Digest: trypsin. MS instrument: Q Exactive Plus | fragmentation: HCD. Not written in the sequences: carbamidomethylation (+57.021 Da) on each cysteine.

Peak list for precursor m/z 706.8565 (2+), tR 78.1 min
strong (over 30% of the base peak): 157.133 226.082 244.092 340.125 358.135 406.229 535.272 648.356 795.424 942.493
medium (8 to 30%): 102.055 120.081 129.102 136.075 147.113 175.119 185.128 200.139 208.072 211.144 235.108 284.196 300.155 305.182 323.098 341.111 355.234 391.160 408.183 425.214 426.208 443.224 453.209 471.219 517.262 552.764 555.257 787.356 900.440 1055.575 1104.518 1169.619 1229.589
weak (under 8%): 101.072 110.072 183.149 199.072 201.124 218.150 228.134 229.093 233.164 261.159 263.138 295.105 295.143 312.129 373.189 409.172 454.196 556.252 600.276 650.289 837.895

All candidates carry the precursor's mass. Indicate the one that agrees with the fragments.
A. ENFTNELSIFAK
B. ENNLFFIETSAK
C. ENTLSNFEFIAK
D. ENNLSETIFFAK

Best fit: B

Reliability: confident, 99%
Peak identities:
  102.055 a1
  120.081 immonium F
  129.102 y1-H2O
  147.113 y1
  200.139 y2-H2O
  201.124 y2-NH3
  218.150 y2
  226.082 b2-H2O
  228.134 internal NL
  229.093 internal NN
  233.164 internal LF-CO
  244.092 b2
  261.159 internal LF
  295.143 internal FF
  305.182 y3
  340.125 b3-H2O
  341.111 b3-NH3
  358.135 b3
  406.229 y4
  443.224 a4
  453.209 b4-H2O
  454.196 b4-NH3
  471.219 b4
  517.262 y5-H2O
  535.272 y5
  600.276 b5-H2O
  648.356 y6
  795.424 y7
  942.493 y8
  1055.575 y9
  1169.619 y10